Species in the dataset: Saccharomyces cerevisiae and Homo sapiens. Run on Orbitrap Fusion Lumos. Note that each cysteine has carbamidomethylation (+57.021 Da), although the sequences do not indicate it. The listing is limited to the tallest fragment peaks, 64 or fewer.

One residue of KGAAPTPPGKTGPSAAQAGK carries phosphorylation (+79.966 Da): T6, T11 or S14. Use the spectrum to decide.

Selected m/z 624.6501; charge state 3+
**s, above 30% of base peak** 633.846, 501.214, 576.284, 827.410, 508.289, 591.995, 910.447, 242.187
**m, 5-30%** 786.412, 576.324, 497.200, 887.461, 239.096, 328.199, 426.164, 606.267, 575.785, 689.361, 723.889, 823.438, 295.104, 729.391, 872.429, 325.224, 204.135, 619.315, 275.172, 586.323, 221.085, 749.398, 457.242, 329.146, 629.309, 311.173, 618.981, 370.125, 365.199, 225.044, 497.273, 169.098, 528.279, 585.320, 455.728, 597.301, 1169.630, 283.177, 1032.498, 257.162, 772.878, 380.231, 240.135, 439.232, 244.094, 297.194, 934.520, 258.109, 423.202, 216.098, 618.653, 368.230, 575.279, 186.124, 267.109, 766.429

The site is T6, and the peptide is written KGAAPT[Phospho]PPGKTGPSAAQAGK. Placement on T6 fits b6+ at 606.267, y14++ at 633.846 and y10+ at 887.461; placement on T11 does not. Ion(s) y14++ at 633.846, y9+ at 786.412 and y10+ at 887.461: match for T6, no match for S14.

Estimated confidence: confident
Peaks accounted for: 169.098 -> b2-NH3+, 186.124 -> b2+, 204.135 -> y2+, 240.135 -> b3-NH3+, 257.162 -> b3+, 275.172 -> y3+, 283.177 -> internal-PGK, 311.173 -> b4-NH3+, 328.199 -> b4+, 365.199 -> y8++, 380.231 -> internal-PPGK, 457.242 -> y5-NH3+, 528.279 -> y6-NH3+, 585.320 -> y13++, 591.995 -> precursor-H3PO4+++, 606.267 -> b6+, 618.653 -> precursor-H2O+++, 618.981 -> precursor-NH3+++, 619.315 -> precursor-NH3+++ isotope, 633.846 -> y14++, 723.889 -> y16-H3PO4++, 729.391 -> y8+, 772.878 -> y16++, 786.412 -> y9+, 823.438 -> y19-H3PO4++, 872.429 -> y19++, 887.461 -> y10+, 1169.630 -> y13+